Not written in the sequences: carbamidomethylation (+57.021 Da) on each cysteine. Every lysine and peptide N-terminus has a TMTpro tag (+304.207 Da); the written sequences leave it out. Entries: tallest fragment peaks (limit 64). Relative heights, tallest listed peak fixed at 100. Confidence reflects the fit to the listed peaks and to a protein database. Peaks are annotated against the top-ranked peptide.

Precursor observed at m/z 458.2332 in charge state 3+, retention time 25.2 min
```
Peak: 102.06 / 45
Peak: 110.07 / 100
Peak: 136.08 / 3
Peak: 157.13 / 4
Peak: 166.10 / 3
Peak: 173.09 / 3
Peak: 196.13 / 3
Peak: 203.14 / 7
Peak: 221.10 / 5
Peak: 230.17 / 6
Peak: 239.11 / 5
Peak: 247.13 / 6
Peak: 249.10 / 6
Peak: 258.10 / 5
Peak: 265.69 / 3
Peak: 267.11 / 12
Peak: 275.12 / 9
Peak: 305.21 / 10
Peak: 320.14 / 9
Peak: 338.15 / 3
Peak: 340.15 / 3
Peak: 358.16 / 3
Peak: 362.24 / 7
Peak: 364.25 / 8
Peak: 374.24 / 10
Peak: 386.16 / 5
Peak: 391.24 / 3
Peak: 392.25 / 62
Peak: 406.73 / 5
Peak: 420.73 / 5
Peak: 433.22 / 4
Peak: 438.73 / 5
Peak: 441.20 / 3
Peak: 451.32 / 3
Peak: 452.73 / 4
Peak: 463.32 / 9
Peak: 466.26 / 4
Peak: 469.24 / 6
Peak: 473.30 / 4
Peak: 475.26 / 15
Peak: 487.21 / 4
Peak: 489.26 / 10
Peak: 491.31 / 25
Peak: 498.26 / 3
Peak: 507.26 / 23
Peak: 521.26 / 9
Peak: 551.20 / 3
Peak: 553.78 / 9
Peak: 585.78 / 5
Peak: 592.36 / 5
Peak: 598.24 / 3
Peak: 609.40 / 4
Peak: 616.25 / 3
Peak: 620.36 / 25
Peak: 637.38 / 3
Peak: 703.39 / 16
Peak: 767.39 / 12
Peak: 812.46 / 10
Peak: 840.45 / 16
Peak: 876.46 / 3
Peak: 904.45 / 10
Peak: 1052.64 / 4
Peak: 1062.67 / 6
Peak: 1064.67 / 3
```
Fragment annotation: y2 (203.14) | y4 (469.24) | b1 (392.25) | b2 (491.31) | b3 (620.36) | b4 (767.39) | b5 (904.45) | b5++ (452.73) | b6++ (521.26) | b7++ (585.78) | b2-H2O (473.30) | b4-CH4SO (703.39) | b5-CH4SO (840.45) | a1 (364.25) | a2 (463.32) | a3 (592.36) | a5 (876.46) | int HE-CO (239.11) | int HH-CO (247.13) | int HE-H2O (249.10) | int HE (267.11) | int HH (275.12) | int HEA-H2O (320.14) | int HEA (338.15) | int EM[Oxidation]HH (551.20) | imm E (102.06) | imm H (110.07) | whole tag (305.21)
Hits:
1. SVEM[Oxidation]HHEAL	confident, 99%
Calculated monoisotopic mass: 1371.6777 Da
Error: +0.0 ppm
Backbone bonds with an ion: 7 of 8
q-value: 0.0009
Precursor neutral mass: 1371.678 Da
Peptide ends: one end was not made by the enzyme

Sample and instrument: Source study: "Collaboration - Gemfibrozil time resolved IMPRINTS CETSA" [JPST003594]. Organism of origin: Homo sapiens. Sample conditions: strain: PC3; fraction: 18. Digestion: trypsin. Peptides were fragmented with HCD and the spectra were recorded on Q Exactive.